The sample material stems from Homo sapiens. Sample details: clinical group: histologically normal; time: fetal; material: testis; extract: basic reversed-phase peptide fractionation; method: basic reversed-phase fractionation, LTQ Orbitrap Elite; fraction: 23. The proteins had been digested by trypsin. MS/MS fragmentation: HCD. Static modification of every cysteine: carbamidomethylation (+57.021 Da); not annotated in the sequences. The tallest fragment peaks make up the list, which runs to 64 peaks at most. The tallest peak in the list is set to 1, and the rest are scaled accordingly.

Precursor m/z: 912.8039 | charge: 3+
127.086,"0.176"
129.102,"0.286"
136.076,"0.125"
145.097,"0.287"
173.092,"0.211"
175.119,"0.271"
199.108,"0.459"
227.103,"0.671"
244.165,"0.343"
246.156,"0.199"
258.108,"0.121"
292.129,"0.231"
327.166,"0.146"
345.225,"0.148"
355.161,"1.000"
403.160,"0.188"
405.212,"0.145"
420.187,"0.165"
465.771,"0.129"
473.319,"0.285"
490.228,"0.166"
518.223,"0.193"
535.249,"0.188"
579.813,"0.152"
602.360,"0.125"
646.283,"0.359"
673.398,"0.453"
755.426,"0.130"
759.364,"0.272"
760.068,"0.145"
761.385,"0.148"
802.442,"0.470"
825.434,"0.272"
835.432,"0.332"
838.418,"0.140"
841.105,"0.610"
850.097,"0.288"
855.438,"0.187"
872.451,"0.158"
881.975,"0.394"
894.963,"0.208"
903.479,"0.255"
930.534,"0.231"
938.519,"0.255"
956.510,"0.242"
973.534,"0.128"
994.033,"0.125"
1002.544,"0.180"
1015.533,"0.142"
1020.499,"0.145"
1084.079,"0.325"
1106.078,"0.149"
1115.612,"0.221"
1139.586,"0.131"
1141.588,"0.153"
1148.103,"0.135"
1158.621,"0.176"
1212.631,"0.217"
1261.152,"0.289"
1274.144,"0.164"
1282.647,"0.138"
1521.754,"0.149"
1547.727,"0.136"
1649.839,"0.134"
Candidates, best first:
1. [Carbamyl]-ATPEQYQILKENYGQKEAEKVAR | secure
Error: +0.7 ppm
Explained intensity: 54%
Bond coverage: 18 of 22
Protein's organism: Homo sapiens
Stretches of unproven order: A1-T2, E11-Y13, G14-Q15
Peak identities: 136.076: imm. Y; 175.119: y(1); 246.156: y(2); 345.225: y(3); 355.161: internal-PEQ; 405.212: internal-YQI; 420.187: internal-QYQ; 465.771: y(8)++; 473.319: y(4); 518.223: internal-PEQY; 535.249: internal-KENY; 602.360: y(5); 646.283: internal-PEQYQ; 673.398: y(6); 759.364: internal-PEQYQI; 761.385: y(13)++; 802.442: y(7); 825.434: y(14)++; 841.105: y(21)+++; 881.975: y(15)++; 930.534: y(8); 938.519: y(16)++; 994.033: y(17)-NH3++; 1002.544: y(17)++; 1084.079: y(18)++; 1115.612: y(10); 1139.586: y(19)-NH3++; 1148.103: y(19)++; 1212.631: y(20)++; 1261.152: y(21)++; 1521.754: y(13)